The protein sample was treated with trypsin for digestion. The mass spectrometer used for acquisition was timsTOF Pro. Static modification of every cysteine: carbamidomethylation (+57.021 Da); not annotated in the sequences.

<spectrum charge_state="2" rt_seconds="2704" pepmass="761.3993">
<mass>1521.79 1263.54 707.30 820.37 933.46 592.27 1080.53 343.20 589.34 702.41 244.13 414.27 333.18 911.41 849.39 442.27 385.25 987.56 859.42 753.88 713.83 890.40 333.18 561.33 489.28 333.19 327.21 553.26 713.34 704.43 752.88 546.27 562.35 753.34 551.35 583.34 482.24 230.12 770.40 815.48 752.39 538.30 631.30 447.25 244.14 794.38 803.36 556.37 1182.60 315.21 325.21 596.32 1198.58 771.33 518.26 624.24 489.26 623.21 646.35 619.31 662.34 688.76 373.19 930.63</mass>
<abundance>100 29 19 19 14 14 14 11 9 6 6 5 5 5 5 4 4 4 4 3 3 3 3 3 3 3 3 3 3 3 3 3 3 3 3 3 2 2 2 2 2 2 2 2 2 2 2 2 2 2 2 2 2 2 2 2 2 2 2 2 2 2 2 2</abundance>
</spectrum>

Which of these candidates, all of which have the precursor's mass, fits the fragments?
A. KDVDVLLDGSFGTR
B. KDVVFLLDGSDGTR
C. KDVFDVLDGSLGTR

B

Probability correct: 99%
Annotated peaks:
244.13 b2
333.19 y3
343.20 b3
442.27 b4
589.34 b5
592.27 y6
702.41 b6
707.30 y7
752.39 precursor-H2O(2+)
752.88 precursor-NH3(2+)
803.36 y8-NH3
820.37 y8
933.46 y9
987.56 b9
1080.53 y10
1521.79 precursor